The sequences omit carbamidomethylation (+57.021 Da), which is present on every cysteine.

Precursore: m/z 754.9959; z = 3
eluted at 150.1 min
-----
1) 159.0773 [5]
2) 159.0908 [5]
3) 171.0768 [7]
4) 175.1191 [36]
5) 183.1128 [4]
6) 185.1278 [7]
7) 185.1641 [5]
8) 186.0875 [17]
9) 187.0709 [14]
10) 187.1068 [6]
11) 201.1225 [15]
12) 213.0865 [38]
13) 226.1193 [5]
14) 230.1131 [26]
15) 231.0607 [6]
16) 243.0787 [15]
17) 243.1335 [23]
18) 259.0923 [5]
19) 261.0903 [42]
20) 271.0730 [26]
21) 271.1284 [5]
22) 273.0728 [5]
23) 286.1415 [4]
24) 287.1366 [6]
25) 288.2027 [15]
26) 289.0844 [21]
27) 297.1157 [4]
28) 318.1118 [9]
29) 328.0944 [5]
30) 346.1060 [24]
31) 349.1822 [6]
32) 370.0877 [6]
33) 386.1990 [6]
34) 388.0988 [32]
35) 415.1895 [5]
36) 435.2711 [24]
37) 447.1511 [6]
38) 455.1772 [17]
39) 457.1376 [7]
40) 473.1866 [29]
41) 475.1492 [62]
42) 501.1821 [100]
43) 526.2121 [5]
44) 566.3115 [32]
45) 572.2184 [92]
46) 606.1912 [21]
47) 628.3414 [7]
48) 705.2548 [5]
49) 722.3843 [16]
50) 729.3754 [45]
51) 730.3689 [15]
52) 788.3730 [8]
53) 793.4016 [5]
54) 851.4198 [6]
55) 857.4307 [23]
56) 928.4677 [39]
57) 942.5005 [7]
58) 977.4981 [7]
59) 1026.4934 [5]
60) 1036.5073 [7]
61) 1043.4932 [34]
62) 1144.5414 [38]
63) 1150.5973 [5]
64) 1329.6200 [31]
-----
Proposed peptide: (+42.01)-DMGEMVTQGQTDAQYMFLR
Estimated probability: 80%
Precursor neutral mass: 2261.966 Da
Peak labels: internal GE-CO = 159.0773; y1+ = 175.1191; internal VT-H2O = 183.1128; internal QG = 186.0875; internal GE = 187.0709; internal VT = 201.1225; internal TQ = 230.1131; a2+ = 261.0903; b2-H2O+ = 271.0730; internal TQG = 287.1366; y2+ = 288.2027; b2+ = 289.0844; a3+ = 318.1118; b3-H2O+ = 328.0944; b3+ = 346.1060; internal TQGQ = 415.1895; y3+ = 435.2711; a4+ = 447.1511; b4-H2O+ = 457.1376; b4+ = 475.1492; y4+ = 566.3115; b5+ = 606.1912; b6+ = 705.2548; y5+ = 729.3754; y6+ = 857.4307; y7+ = 928.4677; y8+ = 1043.4932; y9+ = 1144.5414; y11+ = 1329.6200

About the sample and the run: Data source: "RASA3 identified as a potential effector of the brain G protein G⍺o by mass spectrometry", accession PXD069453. Species sampled: Mus musculus. Digested with trypsin. For these measurements the instrument was Q Exactive Plus.